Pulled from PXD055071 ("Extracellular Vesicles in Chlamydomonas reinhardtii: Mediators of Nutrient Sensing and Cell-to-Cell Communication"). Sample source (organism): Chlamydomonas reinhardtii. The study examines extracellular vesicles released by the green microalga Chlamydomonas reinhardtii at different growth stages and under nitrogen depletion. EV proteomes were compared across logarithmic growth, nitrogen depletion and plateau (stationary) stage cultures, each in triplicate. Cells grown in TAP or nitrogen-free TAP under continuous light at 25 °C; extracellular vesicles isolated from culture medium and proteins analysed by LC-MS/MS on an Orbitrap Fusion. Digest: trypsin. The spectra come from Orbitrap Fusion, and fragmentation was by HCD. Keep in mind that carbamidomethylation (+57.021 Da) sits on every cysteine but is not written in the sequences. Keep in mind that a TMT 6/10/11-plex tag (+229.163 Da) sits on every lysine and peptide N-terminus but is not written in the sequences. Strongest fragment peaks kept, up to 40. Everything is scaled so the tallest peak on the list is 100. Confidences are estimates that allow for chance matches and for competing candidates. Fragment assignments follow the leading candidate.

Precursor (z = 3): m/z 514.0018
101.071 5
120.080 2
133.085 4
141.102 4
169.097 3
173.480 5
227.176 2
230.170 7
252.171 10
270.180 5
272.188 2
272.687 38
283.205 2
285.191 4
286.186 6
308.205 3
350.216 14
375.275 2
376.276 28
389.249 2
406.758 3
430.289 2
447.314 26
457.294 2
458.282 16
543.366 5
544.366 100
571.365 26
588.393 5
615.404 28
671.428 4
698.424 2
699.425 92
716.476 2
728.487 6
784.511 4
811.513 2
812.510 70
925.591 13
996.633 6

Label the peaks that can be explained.
544.366 is y3, 699.425 is b4, 812.510 is b5, 272.687 is y3^2+, 376.276 is y1, 615.404 is y4, 447.314 is y2, 571.365 is b3, 458.282 is b2, 925.591 is b6, 230.170 is tag ion, 996.633 is b7, 728.487 is y5, 543.366 is a3, 101.071 is Q immonium, 784.511 is a5, 671.428 is a4, 141.102 is int AP-CO, 308.205 is y4^2+, 169.097 is int AP, 227.176 is int LL, 430.289 is a2

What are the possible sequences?
- DLLQLLAPAK (99%)